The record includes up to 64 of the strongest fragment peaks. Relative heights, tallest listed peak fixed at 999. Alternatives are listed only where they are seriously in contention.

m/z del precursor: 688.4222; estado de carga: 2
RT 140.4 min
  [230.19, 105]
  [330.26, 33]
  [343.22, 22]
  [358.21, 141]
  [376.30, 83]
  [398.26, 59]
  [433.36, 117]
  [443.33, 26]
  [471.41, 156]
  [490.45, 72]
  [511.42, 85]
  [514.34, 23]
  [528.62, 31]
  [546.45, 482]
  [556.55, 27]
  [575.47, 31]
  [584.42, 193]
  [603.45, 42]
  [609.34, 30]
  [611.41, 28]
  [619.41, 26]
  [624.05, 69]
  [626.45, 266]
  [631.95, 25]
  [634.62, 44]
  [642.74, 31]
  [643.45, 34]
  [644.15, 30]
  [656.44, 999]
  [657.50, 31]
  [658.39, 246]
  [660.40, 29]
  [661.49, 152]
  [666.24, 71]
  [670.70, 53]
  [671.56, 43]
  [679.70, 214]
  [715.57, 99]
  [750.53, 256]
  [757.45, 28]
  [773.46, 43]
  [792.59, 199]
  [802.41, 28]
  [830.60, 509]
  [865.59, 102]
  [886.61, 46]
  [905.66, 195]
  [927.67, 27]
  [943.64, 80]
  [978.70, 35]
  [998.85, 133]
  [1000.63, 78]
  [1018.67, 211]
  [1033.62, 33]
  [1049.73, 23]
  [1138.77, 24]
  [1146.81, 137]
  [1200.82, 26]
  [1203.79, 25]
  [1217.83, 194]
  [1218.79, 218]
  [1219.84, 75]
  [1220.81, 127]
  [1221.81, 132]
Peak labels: 330.26 a1, 358.21 b1, 376.30 y1, 433.36 y2, 443.33 a2, 471.41 b2, 546.45 y3, 556.55 a3, 584.42 b3, 643.45 y4-H2O, 661.49 y4, 679.70 parent-H2O 2+, 715.57 b4, 792.59 y5, 830.60 b5, 905.66 y6, 943.64 b6, 1000.63 b7, 1018.67 y7
Peptide matches: {"(tmt)-QLLMDLGK(tmt)": "secure"}
Formula: C56[13C]8H112N12[15N]2O16S
Calculated mass: 1374.8311 Da
From protein: PHD finger protein 20 (PHF20, Q9BVI0)
Organism: Homo sapiens
Order taken from the database: none

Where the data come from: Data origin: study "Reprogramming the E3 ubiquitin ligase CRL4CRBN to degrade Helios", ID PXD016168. Species: Homo sapiens. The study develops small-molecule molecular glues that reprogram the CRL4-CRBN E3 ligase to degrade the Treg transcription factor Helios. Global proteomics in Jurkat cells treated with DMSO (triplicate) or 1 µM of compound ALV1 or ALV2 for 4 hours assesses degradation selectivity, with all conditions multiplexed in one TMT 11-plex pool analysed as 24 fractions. Conditions of this sample: run type: fraction series; strain: Jurkat; material: cells; health: T-cell acute lymphoblastic leukemia cell line; time: 4 hours; tmt channels: vehicle (DMSO) x3, ALV1 1 µM, ALV2 1 µM; fraction: 12. Peptides were generated by digestion with trypsin. The mass spectrometer used was Orbitrap Fusion Lumos, with CID as the fragmentation method. Fragment m/z values are accurate only to about 0.5.